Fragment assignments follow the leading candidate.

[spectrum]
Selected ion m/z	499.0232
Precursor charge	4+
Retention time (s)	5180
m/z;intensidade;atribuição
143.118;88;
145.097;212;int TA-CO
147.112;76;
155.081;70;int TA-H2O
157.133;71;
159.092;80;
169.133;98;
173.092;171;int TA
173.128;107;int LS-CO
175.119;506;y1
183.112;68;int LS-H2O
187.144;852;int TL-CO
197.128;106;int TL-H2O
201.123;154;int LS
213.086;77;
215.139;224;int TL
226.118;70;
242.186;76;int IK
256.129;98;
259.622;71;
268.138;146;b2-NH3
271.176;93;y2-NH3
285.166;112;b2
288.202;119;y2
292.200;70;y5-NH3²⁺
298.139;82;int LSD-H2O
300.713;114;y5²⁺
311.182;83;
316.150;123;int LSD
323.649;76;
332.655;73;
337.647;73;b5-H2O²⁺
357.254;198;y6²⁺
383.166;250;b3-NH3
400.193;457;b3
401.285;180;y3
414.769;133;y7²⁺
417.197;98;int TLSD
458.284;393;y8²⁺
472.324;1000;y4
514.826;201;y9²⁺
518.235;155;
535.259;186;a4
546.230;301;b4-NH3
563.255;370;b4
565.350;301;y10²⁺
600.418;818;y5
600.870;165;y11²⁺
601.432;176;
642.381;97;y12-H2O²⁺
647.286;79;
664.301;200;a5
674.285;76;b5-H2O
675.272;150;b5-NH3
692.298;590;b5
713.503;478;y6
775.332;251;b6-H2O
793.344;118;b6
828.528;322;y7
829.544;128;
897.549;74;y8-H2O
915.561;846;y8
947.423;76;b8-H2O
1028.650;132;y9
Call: QRDYETATLSDIKALIR (prob. 99%)
Modified residues: none | Elemental formula: C86H145N25O29 | Theoretical neutral mass: 1992.0640 Da | Error: -0.2 ppm | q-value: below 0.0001 | Protein: F-actin cross-linking protein (ACTN4, A0A3Q2GVL2) | Protein positions: 438-454 | Residues the ladder does not order: Q1-R2

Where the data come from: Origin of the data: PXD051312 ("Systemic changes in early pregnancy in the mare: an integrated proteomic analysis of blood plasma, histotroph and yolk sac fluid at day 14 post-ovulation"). The sample analysed here came from Equus caballus. Digestion enzyme: trypsin. Tandem mass spectra were obtained by HCD.